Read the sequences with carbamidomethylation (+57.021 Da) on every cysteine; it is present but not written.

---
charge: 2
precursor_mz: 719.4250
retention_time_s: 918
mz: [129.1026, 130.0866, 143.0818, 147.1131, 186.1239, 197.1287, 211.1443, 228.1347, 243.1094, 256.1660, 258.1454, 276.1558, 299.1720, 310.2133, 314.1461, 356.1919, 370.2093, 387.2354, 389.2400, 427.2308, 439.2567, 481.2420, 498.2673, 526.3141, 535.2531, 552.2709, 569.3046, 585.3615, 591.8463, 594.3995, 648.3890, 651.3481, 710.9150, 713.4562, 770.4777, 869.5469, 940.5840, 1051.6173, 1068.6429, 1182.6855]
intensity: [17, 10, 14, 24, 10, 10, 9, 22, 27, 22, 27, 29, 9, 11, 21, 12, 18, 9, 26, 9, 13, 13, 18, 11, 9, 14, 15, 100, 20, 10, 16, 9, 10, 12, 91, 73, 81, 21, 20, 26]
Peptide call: AALNQAVGKPVIEK 99%
Formula: C64H112N18O19
Calculated mass: 1436.8351 Da
Precursor error: +0.2 ppm
Bond coverage: 11 of 13
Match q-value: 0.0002
From protein: Flagellar protein FliL (VC_2127, Q9KQ74)
Position in protein: 145-158
Neutral mass: 1436.835 Da
Order taken from the database: P10-V11
Fragment matches:
147.1131  y1
276.1558  y2
389.2400  y3
585.3615  y5
713.4562  y6
770.4777  y7
869.5469  y8
940.5840  y9
1068.6429  y10
1182.6855  y11
591.8463  y11^2
648.3890  y12^2
143.0818  b2
256.1660  b3
370.2093  b4
498.2673  b5
569.3046  b6
129.1026  y1-H2O
130.0866  y1-NH3
258.1454  y2-H2O
1051.6173  y10-NH3
526.3141  y10-NH3^2
481.2420  b5-NH3
651.3481  b7-NH3
710.9150  prec-NH3^2
186.1239  int. GK
197.1287  int. PV
228.1347  int. LN
243.1094  int. NQ
299.1720  int. ALN
310.2133  int. PVI
314.1461  int. NQA
356.1919  int. LNQ
427.2308  int. ALNQ
439.2567  int. PVIE

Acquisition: The sample comes from Vibrio cholerae O1 biovar El Tor str. N16961. Experimental condition: strain: N16961; material: membrane fraction; fraction: gel band 10. The digest was prepared with trypsin. Instrument: Orbitrap Fusion Lumos.